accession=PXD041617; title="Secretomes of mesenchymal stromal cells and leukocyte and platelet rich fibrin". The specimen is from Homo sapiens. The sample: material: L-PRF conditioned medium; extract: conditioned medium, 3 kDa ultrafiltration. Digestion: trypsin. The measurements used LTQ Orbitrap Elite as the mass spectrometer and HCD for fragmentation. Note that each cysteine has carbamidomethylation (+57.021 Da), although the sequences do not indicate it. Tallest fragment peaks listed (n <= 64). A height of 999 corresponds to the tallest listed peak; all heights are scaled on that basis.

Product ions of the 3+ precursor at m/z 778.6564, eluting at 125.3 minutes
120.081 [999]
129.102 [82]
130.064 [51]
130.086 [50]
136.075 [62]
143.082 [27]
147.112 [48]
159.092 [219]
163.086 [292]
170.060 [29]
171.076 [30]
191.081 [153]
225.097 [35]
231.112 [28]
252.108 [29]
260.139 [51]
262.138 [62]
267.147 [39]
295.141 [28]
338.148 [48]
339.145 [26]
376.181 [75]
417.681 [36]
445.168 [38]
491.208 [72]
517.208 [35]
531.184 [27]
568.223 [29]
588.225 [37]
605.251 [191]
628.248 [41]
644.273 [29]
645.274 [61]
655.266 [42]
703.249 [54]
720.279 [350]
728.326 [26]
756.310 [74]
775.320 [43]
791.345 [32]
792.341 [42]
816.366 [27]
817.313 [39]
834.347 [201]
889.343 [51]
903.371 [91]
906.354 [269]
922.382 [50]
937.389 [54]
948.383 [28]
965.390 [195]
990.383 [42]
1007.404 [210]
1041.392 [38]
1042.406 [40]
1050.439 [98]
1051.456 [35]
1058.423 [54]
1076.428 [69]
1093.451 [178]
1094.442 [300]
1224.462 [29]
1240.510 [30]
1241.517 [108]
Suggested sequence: (carb)-FFTSHNGMQFSTWDNDNDK
Reliability: fairly confident, 90%
Alternative assignments: -
Modifications: carbamylation on the N-terminus; Elemental formula: C101H136N28O35S; Monoisotopic mass: 2332.9444 Da; Bonds covered: 15 of 18; Source protein: Fibrinogen gamma chain (FGG, P02679); Order taken from the database: S4-G7
Assigned peaks:
  147.11 y1
  262.14 y2
  376.18 y3
  491.21 y4
  605.25 y5
  720.28 y6
  906.35 y7
  1007.40 y8
  1094.44 y9
  1241.52 y10
  948.38 y16(2+)
  191.08 b1
  338.15 b2
  834.35 b7
  417.68 b7(2+)
  965.39 b8
  1093.45 b9
  1240.51 b10
  922.38 b15(2+)
  129.10 y1-H2O
  130.09 y1-NH3
  588.23 y5-NH3
  703.25 y6-NH3
  445.17 y7-NH3(2+)
  990.38 y8-NH3
  1224.46 y10-NH3
  645.27 b5-H2O
  1076.43 b9-NH3
  655.27 b11-H2O(2+)
  163.09 a1
  225.10 int. SH
  252.11 int. HN
  531.18 int. WDND
  120.08 F immonium
  159.09 W immonium